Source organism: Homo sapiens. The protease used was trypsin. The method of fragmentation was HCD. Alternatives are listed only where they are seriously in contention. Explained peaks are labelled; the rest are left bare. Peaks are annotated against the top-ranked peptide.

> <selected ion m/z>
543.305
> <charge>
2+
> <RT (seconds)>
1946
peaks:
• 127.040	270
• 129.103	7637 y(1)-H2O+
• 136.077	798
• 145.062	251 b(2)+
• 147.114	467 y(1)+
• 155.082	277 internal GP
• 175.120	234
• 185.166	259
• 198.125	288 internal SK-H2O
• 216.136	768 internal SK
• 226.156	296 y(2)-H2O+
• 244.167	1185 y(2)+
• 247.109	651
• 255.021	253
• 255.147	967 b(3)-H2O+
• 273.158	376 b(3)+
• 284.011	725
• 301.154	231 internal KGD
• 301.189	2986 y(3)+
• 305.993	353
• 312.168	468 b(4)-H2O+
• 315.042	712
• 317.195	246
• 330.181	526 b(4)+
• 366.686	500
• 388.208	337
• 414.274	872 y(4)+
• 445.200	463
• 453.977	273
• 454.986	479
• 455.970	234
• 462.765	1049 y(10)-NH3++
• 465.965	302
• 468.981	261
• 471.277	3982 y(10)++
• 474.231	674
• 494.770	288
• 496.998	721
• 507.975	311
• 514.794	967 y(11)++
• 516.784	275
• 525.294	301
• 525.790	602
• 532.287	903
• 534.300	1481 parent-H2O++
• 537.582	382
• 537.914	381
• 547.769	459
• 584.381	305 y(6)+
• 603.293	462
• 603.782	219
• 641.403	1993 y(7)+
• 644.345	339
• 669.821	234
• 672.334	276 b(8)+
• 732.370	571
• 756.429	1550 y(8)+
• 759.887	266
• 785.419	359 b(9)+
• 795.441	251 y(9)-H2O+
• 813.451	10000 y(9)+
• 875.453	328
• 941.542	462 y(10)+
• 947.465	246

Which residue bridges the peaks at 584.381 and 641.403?
That is a gap of 57.022, so it matches glycine (G) (residue mass 57.021).

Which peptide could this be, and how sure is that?
1) GSKGDGGLIGPK | 99%

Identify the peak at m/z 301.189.
The peak at m/z 301.189 comes from y(3)+, that is, the last 3 residues (GPK), charge 1+.

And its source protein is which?
Macrophage receptor MARCO (MARCO, Q9UEW3), residues 229 to 240.

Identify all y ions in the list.
y1, y2, y3, y4, y6, y7, y8, y9, y10 and y11.